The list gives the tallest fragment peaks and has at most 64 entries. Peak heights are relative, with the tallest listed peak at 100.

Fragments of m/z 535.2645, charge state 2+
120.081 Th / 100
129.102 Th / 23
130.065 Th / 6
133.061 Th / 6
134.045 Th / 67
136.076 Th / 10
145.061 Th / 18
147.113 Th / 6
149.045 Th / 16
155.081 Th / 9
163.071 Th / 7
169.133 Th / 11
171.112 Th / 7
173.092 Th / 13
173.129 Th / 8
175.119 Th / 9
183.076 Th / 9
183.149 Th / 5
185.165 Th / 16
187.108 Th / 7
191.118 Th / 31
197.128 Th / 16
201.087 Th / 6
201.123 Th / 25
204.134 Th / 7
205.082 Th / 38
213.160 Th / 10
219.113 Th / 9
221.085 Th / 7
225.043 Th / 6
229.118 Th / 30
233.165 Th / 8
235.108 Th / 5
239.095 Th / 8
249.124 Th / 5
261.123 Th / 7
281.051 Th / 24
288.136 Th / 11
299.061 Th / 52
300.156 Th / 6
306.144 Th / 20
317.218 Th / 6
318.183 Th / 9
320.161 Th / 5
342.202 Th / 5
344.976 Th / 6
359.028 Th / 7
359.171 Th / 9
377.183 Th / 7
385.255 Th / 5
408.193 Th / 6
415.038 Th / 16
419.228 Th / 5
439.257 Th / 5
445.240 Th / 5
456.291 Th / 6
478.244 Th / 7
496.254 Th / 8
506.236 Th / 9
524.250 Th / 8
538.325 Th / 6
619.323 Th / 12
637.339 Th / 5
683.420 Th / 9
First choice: AFTGFIVEAD [high, 99%]
PTMs: none
Explained intensity: 43%
Cleavages seen: 7 of 9
From protein: Medium-chain specific acyl-CoA dehydrogenase, mitochondrial (Acadm, P45952)
Location: 218-227
Observed mass: 1068.514 Da
Labelled peaks:
120.081 Th / 100 imm F
129.102 Th / 23 ?
130.065 Th / 6 ?
133.061 Th / 6 ?
134.045 Th / 67 y1
136.076 Th / 10 ?
145.061 Th / 18 ?
147.113 Th / 6 ?
149.045 Th / 16 ?
155.081 Th / 9 ?
163.071 Th / 7 ?
169.133 Th / 11 ?
171.112 Th / 7 ?
173.092 Th / 13 ?
173.129 Th / 8 ?
175.119 Th / 9 ?
183.076 Th / 9 ?
183.149 Th / 5 ?
185.165 Th / 16 ?
187.108 Th / 7 ?
191.118 Th / 31 a2
197.128 Th / 16 ?
201.087 Th / 6 ?
201.123 Th / 25 ?
204.134 Th / 7 ?
205.082 Th / 38 y2
213.160 Th / 10 ?
219.113 Th / 9 b2
221.085 Th / 7 ?
225.043 Th / 6 ?
229.118 Th / 30 ?
233.165 Th / 8 ?
235.108 Th / 5 ?
239.095 Th / 8 ?
249.124 Th / 5 ?
261.123 Th / 7 ?
281.051 Th / 24 ?
288.136 Th / 11 int FTG-H2O
299.061 Th / 52 ?
300.156 Th / 6 int VEA
306.144 Th / 20 int FTG
317.218 Th / 6 ?
318.183 Th / 9 int GFI
320.161 Th / 5 b3
342.202 Th / 5 int IVE
344.976 Th / 6 ?
359.028 Th / 7 ?
359.171 Th / 9 b4-H2O
377.183 Th / 7 b4
385.255 Th / 5 ?
408.193 Th / 6 ?
415.038 Th / 16 ?
419.228 Th / 5 int TGFI
439.257 Th / 5 ?
445.240 Th / 5 ?
456.291 Th / 6 ?
478.244 Th / 7 ?
496.254 Th / 8 a5
506.236 Th / 9 b5-H2O
524.250 Th / 8 b5
538.325 Th / 6 ?
619.323 Th / 12 b6-H2O
637.339 Th / 5 b6
683.420 Th / 9 ?

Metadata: Organism: Mus musculus. Experimental condition: material: kidney mitochondrial membranes; genotype: wild type; health: healthy; time: age 4-5 weeks. The protease used was trypsin. The measurements used Q Exactive HF as the mass spectrometer and HCD for fragmentation.